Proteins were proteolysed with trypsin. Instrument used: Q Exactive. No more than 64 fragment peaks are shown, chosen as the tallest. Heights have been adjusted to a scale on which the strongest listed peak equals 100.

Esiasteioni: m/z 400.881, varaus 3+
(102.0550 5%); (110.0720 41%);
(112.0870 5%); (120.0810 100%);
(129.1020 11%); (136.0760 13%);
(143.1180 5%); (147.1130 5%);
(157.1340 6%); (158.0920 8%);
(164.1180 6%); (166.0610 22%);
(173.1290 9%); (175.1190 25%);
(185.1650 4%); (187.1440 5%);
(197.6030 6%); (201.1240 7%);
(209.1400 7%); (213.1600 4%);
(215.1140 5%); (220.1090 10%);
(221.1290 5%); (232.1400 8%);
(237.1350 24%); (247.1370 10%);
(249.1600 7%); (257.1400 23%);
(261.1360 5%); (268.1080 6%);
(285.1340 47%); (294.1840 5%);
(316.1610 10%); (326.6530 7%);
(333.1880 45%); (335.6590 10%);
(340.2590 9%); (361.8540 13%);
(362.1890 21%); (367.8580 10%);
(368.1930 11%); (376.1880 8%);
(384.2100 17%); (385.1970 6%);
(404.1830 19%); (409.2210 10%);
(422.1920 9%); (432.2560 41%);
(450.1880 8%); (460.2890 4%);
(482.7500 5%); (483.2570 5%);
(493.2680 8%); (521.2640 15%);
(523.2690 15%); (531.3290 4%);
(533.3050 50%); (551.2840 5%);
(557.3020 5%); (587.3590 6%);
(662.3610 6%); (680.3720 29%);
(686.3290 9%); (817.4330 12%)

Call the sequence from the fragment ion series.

Converting the precursor at m/z 400.881 (3+) to neutral mass gives 1199.621 Da.

y-ion series, C-terminus onward, starting at 19.018 (water plus a proton):
y1 175.1190: +156.1012 = R
y2 232.1400: +57.0210 = G
y3 333.1880: +101.0480 = T
y4 432.2560: +99.0680 = V
y5 533.3050: +101.0490 = T
y6 680.3720: +147.0670 = F
y7 817.4330: +137.0610 = H
MH+ - last y ion: 383.20 = an unassigned stretch

b series (read from the N-terminus; start 1.007, a proton):
b2 237.1350: +236.1277 = a gap that fits H + V (order open)
b3 384.2100: +147.0750 = F
b4 521.2640: +137.0540 = H

Sequence with mass gaps: <gap 236.1277>FHFTVTGR.

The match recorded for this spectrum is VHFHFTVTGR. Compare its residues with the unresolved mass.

236.1277: VH, 236.127 by calculation
Total: 1199.620 Da calculated, 1199.621 Da from the precursor.

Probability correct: 99%
Explained peaks: imm(H) at 110.0720 | imm(R-NH3) at 112.0870 | imm(F) at 120.0810 | y1-NH3 at 158.0920 | int TV-CO at 173.1290 | y1 at 175.1190 | int TV at 201.1240 | a2 at 209.1400 | y2-NH3 at 215.1140 | y2 at 232.1400 | b2 at 237.1350 | int HF-CO at 257.1400 | b4²⁺ at 261.1360 | int HF at 285.1340 | y3-NH3 at 316.1610 | y3 at 333.1880 | y9³⁺ at 367.8580 | y9³⁺ M+1 at 368.1930 | b6-H2O²⁺ at 376.1880 | b3 at 384.2100 | b6²⁺ at 385.1970 | y7²⁺ at 409.2210 | int HFH at 422.1920 | y4 at 432.2560 | y8²⁺ at 482.7500 | a4 at 493.2680 | b4 at 521.2640 | y5 at 533.3050 | y9²⁺ at 551.2840 | y6-H2O at 662.3610 | y6 at 680.3720 | y7 at 817.4330